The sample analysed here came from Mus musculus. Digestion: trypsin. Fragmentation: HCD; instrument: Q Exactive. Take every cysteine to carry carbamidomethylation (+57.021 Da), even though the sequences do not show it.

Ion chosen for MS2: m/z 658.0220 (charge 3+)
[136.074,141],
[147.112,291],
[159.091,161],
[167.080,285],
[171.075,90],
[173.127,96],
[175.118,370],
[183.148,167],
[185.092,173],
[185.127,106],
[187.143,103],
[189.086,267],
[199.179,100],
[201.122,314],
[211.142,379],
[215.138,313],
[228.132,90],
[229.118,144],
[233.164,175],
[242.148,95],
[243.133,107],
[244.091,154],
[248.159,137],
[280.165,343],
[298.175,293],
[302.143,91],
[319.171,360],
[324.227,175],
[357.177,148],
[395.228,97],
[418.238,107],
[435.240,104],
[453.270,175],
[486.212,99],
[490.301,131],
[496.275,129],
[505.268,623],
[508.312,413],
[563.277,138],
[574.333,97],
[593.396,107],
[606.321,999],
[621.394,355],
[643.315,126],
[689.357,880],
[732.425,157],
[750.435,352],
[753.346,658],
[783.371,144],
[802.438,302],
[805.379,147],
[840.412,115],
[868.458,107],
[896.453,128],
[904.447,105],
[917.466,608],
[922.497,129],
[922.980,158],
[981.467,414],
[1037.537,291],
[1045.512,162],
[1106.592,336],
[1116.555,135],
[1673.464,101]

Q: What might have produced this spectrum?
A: {"PSLPLLELQDIM[+15.9949]TSVSGR": "99%"}

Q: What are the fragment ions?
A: y6 606.321 | y7-CH4SO 689.357 | y7 753.346 | y5 505.268 | y9-CH4SO 917.466 | y9 981.467 | b5 508.312 | LP internal 211.142 | y1 175.118 | y3 319.171 | b6 621.394 | b7 750.435 | b3-H2O 280.165 | b10 1106.592 | SL internal 201.122 | LE-CO internal 215.138 | y8-CH4SO 802.438 | b3 298.175 | b2-H2O 167.080 | TS internal 189.086 | LPL internal 324.227 | PLLE internal 453.270 | b2 185.092 | LP-CO internal 183.148 | b7-H2O 732.425 | QD internal 244.091 | LQD internal 357.177 | DI internal 229.118 | b5-H2O 490.301 | a6 593.396 | LE internal 243.133 | y4 418.238 | b4 395.228 | SL-CO internal 173.127 | LQ internal 242.148 | y3-NH3 302.143 | TS-H2O internal 171.075

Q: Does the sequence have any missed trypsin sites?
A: There are none.